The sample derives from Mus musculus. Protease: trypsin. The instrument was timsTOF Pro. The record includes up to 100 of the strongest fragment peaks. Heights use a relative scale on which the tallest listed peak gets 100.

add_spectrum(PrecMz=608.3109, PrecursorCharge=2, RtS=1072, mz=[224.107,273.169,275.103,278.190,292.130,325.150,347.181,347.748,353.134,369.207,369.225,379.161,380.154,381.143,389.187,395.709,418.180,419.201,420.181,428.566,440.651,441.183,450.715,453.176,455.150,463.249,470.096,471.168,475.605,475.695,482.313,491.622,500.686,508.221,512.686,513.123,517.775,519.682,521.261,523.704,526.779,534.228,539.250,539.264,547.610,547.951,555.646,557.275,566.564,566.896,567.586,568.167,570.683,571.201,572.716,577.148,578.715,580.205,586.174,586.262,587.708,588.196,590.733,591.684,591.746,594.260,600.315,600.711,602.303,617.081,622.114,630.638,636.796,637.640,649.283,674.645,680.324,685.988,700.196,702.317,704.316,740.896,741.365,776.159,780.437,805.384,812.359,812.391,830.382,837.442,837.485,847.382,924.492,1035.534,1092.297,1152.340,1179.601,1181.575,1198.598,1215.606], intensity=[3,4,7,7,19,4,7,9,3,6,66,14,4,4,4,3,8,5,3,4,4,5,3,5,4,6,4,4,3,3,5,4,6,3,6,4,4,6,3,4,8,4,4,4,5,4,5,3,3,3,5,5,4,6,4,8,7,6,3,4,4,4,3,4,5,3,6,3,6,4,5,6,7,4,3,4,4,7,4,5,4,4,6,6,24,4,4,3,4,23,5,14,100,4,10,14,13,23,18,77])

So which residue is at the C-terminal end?
Arginine, symbol R.

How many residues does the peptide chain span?
Length: 11 residues.

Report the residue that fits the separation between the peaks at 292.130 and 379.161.
The gap amounts to 87.031; the matching residue is serine (S) at residue mass 87.032.

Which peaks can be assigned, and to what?
m/z 369.23: y(3)+ +PPR
m/z 482.31: y(4)+ +L
m/z 780.44: y(7)+ +PNS
m/z 924.49: y(9)+ +SG
m/z 526.78: y(10)++ +Q
m/z 292.13: b(2)+ +YQ
m/z 379.16: b(3)+ +S
m/z 517.78: y(10)-H2O++
m/z 275.10: b(2)-NH3+
m/z 1215.61: precursor+

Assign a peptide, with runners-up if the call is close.
YQSGPNSLPPR (confidence 0.99)

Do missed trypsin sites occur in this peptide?
None were missed.